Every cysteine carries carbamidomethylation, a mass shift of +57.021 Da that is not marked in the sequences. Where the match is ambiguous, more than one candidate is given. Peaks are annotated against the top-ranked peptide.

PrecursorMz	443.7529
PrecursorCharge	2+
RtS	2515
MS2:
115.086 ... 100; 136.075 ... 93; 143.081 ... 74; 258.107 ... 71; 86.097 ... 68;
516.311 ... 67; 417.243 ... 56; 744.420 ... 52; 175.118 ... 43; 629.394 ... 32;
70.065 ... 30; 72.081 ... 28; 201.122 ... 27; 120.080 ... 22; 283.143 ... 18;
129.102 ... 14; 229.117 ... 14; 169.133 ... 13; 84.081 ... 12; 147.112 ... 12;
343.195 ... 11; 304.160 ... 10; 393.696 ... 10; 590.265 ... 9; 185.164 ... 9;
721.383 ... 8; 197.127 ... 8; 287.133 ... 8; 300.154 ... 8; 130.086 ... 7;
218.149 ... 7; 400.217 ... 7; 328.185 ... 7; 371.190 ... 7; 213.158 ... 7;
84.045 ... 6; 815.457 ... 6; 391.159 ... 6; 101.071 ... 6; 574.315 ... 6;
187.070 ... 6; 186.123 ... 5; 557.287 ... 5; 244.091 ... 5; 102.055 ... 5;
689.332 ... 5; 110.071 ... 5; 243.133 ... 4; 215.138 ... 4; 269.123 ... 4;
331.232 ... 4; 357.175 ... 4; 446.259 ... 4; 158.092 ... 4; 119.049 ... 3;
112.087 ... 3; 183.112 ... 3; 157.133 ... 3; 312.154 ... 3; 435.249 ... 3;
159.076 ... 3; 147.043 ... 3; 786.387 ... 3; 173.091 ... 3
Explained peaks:
| m/z | ion |
|---|---|
| 72.081 | imm. V |
| 84.045 | imm. E-H2O |
| 86.097 | imm. L/I |
| 102.055 | imm. E |
| 112.087 | imm. R-NH3 |
| 115.086 | a2 |
| 143.081 | b2 |
| 158.092 | y1-NH3 |
| 159.076 | AD-CO internal |
| 175.118 | y1 |
| 185.164 | LV-CO internal |
| 187.070 | AD internal |
| 201.122 | DL-CO internal |
| 213.158 | LV internal |
| 215.138 | IE-CO internal |
| 229.117 | DL internal |
| 243.133 | IE internal |
| 258.107 | b3 |
| 287.133 | y2-NH3 |
| 300.154 | ADL internal |
| 304.160 | y2 |
| 328.185 | DLV internal |
| 343.195 | a4 |
| 371.190 | b4 |
| 400.217 | y3-NH3 |
| 417.243 | y3 |
| 516.311 | y4 |
| 629.394 | y5 |
| 744.420 | y6 |
| 815.457 | y7 |
ID: AADLVIER 0.99
Error: -0.8 ppm; Matched intensity: 68%; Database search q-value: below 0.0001; Protein's organism: Sparus aurata; Order not shown by the fragments: none

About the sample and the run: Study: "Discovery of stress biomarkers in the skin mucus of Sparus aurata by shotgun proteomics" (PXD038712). Sample from Sparus aurata. Sample conditions: material: skin mucus; treatment: hypoxia. Protease: trypsin. Run on Q Exactive.